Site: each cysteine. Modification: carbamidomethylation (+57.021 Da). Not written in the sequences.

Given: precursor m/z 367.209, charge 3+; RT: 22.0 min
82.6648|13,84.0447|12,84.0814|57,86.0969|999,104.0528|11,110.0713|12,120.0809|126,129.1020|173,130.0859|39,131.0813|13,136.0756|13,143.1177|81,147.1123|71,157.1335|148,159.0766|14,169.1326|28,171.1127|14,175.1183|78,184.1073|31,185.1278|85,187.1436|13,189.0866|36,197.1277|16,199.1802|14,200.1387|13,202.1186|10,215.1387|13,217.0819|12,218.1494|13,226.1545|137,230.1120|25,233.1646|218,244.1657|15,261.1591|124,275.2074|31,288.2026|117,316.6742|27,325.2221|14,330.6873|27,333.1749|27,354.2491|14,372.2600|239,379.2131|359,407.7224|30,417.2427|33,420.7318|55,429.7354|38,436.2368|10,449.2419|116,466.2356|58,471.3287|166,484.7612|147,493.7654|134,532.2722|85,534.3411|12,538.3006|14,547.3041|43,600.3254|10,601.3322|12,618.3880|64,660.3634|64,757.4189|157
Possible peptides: {"IAGTPKDEIR": "confident, 99%"}
Mods: none
Matched intensity: 61%
Bonds covered: 9 of 9
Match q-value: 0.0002
Observed mass: 1098.605 Da
Matched peaks: 86.10 = immonium L/I, 379.21 = y6++, 757.42 = y6, 157.13 = a2, 484.76 = y9-H2O++, 226.15 = internal PK, 493.77 = y9++, 288.20 = y2, 449.24 = y8-H2O++, 185.13 = b2, 532.27 = y4, 175.12 = y1, 660.36 = y5, 84.08 = immonium K-NH3, 420.73 = y7-H2O++, 429.74 = y7++, 417.24 = y3, 330.69 = y5++, 230.11 = internal AGT, 159.08 = internal GT, 131.08 = internal GT-CO, 84.04 = immonium E-H2O

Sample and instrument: Proteins were subjected to digestion with trypsin.